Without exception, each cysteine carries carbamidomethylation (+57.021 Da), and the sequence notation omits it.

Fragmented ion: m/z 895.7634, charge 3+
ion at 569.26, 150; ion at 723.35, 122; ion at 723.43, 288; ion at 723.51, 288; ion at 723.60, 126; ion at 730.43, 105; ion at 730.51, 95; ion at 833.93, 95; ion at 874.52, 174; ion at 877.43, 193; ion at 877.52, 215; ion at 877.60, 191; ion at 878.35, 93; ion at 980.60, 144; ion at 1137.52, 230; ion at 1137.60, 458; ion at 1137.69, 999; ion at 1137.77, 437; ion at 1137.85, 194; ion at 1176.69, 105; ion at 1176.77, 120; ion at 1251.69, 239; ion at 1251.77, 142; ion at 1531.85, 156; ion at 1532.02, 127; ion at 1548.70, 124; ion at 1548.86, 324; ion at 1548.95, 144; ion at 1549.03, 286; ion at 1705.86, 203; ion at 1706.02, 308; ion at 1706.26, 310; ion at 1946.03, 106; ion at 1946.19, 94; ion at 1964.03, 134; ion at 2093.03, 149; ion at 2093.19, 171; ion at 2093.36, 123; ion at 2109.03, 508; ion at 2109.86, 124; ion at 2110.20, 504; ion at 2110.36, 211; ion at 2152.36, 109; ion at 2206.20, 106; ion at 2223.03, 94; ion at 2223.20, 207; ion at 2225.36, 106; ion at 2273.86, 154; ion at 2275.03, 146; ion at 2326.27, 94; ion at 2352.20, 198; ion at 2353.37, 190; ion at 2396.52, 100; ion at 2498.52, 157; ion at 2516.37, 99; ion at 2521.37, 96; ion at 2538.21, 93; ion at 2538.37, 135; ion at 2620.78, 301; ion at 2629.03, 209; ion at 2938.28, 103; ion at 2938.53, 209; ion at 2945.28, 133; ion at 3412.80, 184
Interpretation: LGYEIFKEPVEENPYFEQYYK
Conf.: 99%
Alternatives: n/a
Calculated mass: 2684.2686 Da
Intensity explained: 33%
Bond coverage: 8 of 20
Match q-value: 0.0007
Protein match: Shikimate kinase family protein (TS59_0426, A0AAE2EHU1)
Location: 24-44
Precursor neutral mass: 2684.268 Da
What each peak is: y5 730.43, y6 877.52, y8 1137.69, y8++ 569.26, y9 1251.69, y13 1706.02, y17 2223.20, y18 2352.20, b6 723.43, b8 980.60, b13 1548.86, y15-NH3 1946.03, y16-NH3 2093.03, y17-NH3 2206.20, b13-NH3 1531.85, b20-H2O 2521.37, b10 or y18++ 1176.69, y18 13C 2353.37

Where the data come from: Species listed for the study: Mycoplasmoides genitalium G37 and Mycoplasma mycoides subsp. capri str. GM12. Proteins were cut into peptides with trypsin. The experiment used LTQ Orbitrap Velos Pro as its mass spectrometer. The fragment scans are low resolution (about ±0.5 m/z).